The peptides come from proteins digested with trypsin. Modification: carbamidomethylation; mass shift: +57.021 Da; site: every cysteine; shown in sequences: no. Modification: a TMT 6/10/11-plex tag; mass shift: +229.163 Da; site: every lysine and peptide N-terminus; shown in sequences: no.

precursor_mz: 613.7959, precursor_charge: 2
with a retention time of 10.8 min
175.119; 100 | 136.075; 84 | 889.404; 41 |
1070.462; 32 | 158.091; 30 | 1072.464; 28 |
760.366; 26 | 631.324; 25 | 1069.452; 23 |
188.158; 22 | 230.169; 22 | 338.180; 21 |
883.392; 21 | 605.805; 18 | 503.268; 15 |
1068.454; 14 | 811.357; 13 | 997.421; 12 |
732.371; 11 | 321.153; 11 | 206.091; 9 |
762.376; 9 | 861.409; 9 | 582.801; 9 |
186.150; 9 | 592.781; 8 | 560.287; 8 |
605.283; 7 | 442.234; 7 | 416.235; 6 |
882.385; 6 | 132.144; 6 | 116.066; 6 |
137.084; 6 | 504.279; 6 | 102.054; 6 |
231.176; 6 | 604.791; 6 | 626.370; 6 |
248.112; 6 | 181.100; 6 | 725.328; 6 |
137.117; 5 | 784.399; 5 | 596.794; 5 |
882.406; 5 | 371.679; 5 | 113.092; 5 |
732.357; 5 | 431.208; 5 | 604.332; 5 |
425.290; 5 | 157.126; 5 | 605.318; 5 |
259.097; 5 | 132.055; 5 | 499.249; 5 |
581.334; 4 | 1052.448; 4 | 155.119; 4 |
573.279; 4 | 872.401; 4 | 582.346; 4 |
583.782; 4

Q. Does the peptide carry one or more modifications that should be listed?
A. Modifications to report: none.

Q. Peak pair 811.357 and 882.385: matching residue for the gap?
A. The spacing of 71.028 matches alanine (A), whose residue mass is 71.037.

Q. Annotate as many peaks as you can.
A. y1+ at 175.119, y2+ at 338.180, y7+ at 811.357, y8+ at 882.385, b2+ at 416.235, b3+ at 503.268, b4+ at 560.287, b5+ at 631.324, b6+ at 760.366, b7+ at 889.404, y1-NH3+ at 158.091, y2-NH3+ at 321.153, a6+ at 732.371, a7+ at 861.409, prec-H2O++ at 604.791, prec-NH3++ at 605.283, immonium E at 102.054, immonium Y at 136.075, intact tag at 230.169

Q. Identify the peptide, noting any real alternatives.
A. DASGAEEYR
Reliability: 99%
Next best: nothing close

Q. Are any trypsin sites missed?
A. No missed cleavages.

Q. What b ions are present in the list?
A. b2, b3, b4, b5, b6 and b7.

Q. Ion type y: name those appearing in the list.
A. y1, y2, y7 and y8.

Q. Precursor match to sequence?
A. The calculated m/z is 613.7962, so the error is -0.4 ppm.